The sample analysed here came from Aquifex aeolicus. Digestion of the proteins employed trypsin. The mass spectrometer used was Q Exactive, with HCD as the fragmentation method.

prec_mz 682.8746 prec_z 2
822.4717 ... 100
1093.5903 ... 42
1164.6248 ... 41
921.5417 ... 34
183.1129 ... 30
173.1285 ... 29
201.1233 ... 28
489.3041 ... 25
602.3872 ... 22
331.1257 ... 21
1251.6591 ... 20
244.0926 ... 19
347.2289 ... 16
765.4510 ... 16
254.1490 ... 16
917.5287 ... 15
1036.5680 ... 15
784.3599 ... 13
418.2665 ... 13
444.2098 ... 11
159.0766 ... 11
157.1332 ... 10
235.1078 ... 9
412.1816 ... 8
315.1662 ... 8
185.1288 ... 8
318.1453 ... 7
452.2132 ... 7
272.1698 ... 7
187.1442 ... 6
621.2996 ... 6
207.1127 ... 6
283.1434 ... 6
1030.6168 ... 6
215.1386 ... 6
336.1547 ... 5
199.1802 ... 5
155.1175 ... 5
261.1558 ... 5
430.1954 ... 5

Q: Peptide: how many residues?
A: 14 residues in total.

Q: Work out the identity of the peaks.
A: y(3) +SIK (347.2289), y(4) +A (418.2665), y(5) +A (489.3041), y(6) +I (602.3872), y(7) +Y (765.4510), y(8) +G (822.4717), y(9) +V (921.5417), y(10) +D (1036.5680), y(11) +G (1093.5903), y(12) +A (1164.6248), y(13) +S (1251.6591), b(2) +LS (201.1233), b(5) +AGD (444.2098), b(2)-H2O (183.1129), b(3)-H2O (254.1490), a(2) (173.1285), internal-IA-CO (157.1332), internal-SA (159.0766), internal-IA (185.1288), internal-AGD (244.0926), internal-SAGD (331.1257)

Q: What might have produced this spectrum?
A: LSAGDVGYIAASIK
Probability: 0.99
Not ruled out: none in contention

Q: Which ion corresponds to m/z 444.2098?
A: m/z 444.2098 is labelled b(5), which refers to the first 5 residues (LSAGD), charge 1+.

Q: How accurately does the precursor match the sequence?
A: Compared with the calculated m/z (682.8746), the error amounts to -0.1 ppm.

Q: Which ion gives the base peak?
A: At m/z 822.4717 the ion is y(8), which denotes the last 8 residues (GYIAASIK), charge 1+.